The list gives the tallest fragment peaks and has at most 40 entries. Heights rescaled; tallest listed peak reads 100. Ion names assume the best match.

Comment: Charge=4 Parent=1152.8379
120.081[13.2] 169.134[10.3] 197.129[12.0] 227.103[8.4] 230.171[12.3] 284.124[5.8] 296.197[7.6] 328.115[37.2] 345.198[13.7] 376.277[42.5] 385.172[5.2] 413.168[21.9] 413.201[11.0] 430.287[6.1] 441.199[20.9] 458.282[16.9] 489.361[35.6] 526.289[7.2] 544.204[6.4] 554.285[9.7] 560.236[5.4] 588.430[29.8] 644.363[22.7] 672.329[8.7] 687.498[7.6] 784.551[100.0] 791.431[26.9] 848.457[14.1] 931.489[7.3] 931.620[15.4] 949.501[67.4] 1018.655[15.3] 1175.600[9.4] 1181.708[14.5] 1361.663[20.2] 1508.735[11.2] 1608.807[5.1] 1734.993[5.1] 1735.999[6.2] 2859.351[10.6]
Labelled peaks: Imm-F (120.081), internal VP-CO (169.134), internal VP (197.129), internal PE (227.103), whole tag (230.171), internal PEG (284.124), internal PVV (296.197), internal PDD (328.115), b1+ (345.198), y1+ (376.277), internal GTPE (385.172), internal PEGE (413.168), a2+ (430.287), internal PDDL (441.199), b2+ (458.282), y2+ (489.361), internal PDDLL (554.285), internal PEGEF (560.236), y3+ (588.430), b3+ (644.363), y4+ (687.498), y5+ (784.551), b4+ (791.431), b5+ (848.457), b6-H2O+ (931.489), y6+ (931.620), b6+ (949.501), y7+ (1018.655), b8+ (1175.600), y8+ (1181.708), b10+ (1361.663), b11+ (1508.735), y13+ (1734.993), y13+ isotope (1735.999)
Shortlist:
1. [TMT6plex]-DIWFGTPEGEFVSMGVISDGNSYGVPDDLLYSFPVVIK[TMT6plex] - highly likely, 90%
Formula: C209[13C]8H321N43[15N]2O63S
Monoisotopic mass: 4607.3228 Da
Mass error: -0.1 ppm
Bonds covered: 18 of 37
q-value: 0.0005
Organism: Homo sapiens
Order taken from the database: P7-E8, G9-E10, V12-V25, P26-L30

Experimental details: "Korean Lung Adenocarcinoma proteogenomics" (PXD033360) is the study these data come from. The analysed material came from Homo sapiens. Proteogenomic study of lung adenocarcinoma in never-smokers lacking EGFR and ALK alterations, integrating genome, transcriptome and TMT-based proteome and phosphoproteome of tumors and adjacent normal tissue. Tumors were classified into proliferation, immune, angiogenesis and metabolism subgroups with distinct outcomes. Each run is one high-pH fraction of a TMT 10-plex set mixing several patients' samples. Experimental condition: material: lung tissue; clinical group: never-smoker lung adenocarcinoma without EGFR or ALK alteration; extract: tryptic peptides, high-pH reversed-phase fraction, global proteome; fraction: 1. Digestion enzyme: trypsin. Instrument: Q Exactive (fragmentation by HCD).